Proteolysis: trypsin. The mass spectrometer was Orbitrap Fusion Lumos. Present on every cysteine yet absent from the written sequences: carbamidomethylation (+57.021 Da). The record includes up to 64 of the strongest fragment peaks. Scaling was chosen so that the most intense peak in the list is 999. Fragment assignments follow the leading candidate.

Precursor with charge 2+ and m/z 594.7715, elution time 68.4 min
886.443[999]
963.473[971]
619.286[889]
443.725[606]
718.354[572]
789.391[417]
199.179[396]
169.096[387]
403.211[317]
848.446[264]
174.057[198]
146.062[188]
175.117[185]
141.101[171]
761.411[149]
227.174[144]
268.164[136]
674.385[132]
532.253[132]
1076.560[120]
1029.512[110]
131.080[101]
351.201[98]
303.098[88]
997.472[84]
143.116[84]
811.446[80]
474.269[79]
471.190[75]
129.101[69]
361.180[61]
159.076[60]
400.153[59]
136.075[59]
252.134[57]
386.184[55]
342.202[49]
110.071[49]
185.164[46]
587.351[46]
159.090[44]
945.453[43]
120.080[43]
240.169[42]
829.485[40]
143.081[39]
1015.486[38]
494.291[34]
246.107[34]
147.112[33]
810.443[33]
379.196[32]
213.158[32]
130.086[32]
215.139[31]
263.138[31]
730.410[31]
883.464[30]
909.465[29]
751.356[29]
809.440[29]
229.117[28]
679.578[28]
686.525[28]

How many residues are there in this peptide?
It contains 10 residues.

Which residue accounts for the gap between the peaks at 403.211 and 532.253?
It works out to 129.042, which fits glutamate (E) (residue mass 129.043).

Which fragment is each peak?
175.117 -> y1, 403.211 -> y3, 532.253 -> y4, 619.286 -> y5, 718.354 -> y6, 789.391 -> y7, 886.443 -> y8, 443.725 -> y8++, 1015.486 -> y9, 174.057 -> b1, 303.098 -> b2, 400.153 -> b3, 471.190 -> b4, 386.184 -> y3-NH3, 997.472 -> y9-H2O, 146.062 -> a1, 141.101 -> int PA-CO, 169.096 -> int PA, 268.164 -> int PAV

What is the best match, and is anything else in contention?
(+42.01)-MEPAVSEPMR, near certain, 99%

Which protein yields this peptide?
Sterol-4-alpha-carboxylate 3-dehydrogenase, decarboxylating (NSDHL, Q15738), residues 1 to 10.

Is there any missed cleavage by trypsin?
No missed cleavages.